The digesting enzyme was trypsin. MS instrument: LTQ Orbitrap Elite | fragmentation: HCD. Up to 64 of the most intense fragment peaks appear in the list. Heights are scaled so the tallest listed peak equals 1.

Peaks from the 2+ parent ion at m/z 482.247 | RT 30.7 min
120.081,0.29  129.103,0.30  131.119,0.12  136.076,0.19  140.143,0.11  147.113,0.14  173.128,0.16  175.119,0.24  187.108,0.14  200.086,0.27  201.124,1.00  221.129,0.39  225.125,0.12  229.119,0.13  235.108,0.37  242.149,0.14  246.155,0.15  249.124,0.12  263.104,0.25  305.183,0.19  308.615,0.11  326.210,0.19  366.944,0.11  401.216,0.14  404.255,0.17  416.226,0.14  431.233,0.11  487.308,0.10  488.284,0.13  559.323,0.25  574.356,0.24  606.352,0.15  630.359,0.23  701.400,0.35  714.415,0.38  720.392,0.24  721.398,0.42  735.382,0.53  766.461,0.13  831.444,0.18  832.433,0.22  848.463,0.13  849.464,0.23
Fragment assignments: 175.119 -> y1 | 246.155 -> y2 | 488.284 -> y4 | 559.323 -> y5 | 630.359 -> y6 | 701.400 -> y7 | 848.463 -> y8 | 263.104 -> b2 | 831.444 -> y8-NH3 | 416.226 -> y8-NH3(2+) | 235.108 -> a2 | 120.081 -> imm. F
Candidates:
1. DFAAAIEAR	99%
Modifications: none; Matched intensity: 28%; Bond coverage: 7 of 8; Order taken from the database: I6-E7